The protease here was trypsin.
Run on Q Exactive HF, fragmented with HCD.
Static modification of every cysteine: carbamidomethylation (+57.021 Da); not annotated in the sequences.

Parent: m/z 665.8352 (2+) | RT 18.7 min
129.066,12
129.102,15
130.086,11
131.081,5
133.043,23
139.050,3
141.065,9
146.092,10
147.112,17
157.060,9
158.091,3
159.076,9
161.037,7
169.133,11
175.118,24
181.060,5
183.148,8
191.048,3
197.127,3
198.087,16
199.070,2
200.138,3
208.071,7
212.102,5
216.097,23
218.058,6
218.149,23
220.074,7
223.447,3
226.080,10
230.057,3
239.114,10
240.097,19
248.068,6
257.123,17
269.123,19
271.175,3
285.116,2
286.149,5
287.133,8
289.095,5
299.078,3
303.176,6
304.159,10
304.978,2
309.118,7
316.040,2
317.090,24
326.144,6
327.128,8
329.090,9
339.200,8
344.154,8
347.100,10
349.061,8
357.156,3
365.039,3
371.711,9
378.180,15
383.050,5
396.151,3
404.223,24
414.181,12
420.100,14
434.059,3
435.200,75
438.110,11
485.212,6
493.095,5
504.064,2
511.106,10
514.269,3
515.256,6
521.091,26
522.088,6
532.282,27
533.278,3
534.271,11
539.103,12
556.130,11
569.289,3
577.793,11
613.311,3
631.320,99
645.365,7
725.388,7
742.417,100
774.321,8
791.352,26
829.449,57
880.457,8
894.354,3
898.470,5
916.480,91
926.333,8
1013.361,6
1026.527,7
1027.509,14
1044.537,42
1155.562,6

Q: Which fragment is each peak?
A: 175.12 -> y1 +R, 303.18 -> y2 +Q, 404.22 -> y3 +T, 532.28 -> y4 +Q, 645.37 -> y5 +I, 742.42 -> y6 +P, 371.71 -> y6^2, 829.45 -> y7 +S, 916.48 -> y8 +S, 1044.54 -> y9 +Q, 159.08 -> b2 +AS, 287.13 -> b3 +Q, 158.09 -> y1-NH3, 286.15 -> y2-NH3, 514.27 -> y4-H2O, 515.26 -> y4-NH3, 725.39 -> y6-NH3, 898.47 -> y8-H2O, 1026.53 -> y9-H2O, 1027.51 -> y9-NH3, 1155.56 -> y10-NH3, 577.79 -> y10-H2O^2, 141.07 -> b2-H2O, 269.12 -> b3-H2O, 131.08 -> a2, 326.14 -> internal SQQ-H2O, 339.20 -> internal PIQ, 344.15 -> internal SQQ

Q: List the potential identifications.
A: ASQQSSPIQTQR
Probability: 99%

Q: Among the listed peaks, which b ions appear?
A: b2 and b3.

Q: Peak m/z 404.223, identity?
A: m/z 404.223 is identified as y3, representing the last 3 residues (TQR), charge 1+.